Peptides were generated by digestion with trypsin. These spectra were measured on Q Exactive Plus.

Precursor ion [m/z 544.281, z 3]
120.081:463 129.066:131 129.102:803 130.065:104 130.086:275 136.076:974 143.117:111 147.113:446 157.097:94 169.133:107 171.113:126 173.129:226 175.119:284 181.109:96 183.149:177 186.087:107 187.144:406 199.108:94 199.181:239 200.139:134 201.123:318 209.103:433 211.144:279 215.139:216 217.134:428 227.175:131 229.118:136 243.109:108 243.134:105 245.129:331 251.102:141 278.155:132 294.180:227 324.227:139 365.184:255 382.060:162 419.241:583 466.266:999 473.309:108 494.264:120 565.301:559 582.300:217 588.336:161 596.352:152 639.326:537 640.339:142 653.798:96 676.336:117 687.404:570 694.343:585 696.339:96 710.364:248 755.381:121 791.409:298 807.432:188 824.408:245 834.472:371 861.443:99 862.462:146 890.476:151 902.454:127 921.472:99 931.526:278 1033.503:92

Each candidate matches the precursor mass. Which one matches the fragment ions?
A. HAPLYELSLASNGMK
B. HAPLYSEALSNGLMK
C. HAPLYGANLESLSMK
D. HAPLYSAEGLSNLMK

It's C: HAPLYGANLESLSMK. A count of matched b and y ions gives 5 for A, 5 for B, 13 for C and 5 for D.

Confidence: 0.99
Fragment annotation: imm. Y (136.08), y1-H2O (129.10), y6 (694.34), b4 (419.24), y5 (565.30), b6 (639.33), y1 (147.11), b2 (209.10), y1-NH3 (130.09), y3 (365.18), b7 (710.36), b8 (824.41), b5 (582.30), y7 (807.43), y2 (278.16), y6-H2O (676.34), internal-GAN (243.11), y8 (921.47), a2 (181.11)